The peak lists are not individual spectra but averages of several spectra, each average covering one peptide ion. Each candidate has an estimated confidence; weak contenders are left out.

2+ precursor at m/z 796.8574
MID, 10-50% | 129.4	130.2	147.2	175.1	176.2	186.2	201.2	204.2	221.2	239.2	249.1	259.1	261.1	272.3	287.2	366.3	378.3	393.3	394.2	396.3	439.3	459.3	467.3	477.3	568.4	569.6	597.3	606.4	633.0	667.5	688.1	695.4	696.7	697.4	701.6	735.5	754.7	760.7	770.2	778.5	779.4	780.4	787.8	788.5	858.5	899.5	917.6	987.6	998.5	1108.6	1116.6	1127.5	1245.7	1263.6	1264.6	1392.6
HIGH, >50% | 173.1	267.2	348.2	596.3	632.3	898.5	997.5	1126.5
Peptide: SIEHEVYEEESGGK
Assignment confidence: very strong
Runners-up: none
Formula: C67H101N17O28
Calculated mass: 1591.7002 Da
Residues the ladder does not order: S1-I2
Fragment ions:
898.5  y8
1126.5  y10
632.3  y11++
596.3  b5
997.5  y9
173.1  a2
348.2  y4
695.4  b6
477.3  y5
467.3  b4
1127.5  y10 isotope
606.4  y6
735.5  y7
899.5  y8 isotope
998.5  y9 isotope
1263.6  y11
261.1  y3
201.2  b2
439.3  a4
204.2  y2
787.8  p-H2O++
147.2  y1
186.2  y2-H2O
1108.6  y10-H2O
858.5  b7
568.4  a5
1264.6  y11 isotope
1392.6  y12
987.6  b8
597.3  b5 isotope
667.5  a6
459.3  y5-H2O
1245.7  b10
1116.6  b9

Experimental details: The sample was sourced from Zea mays. Peptide fragmentation: HCD. Expect fragment mass errors of up to 0.5 m/z.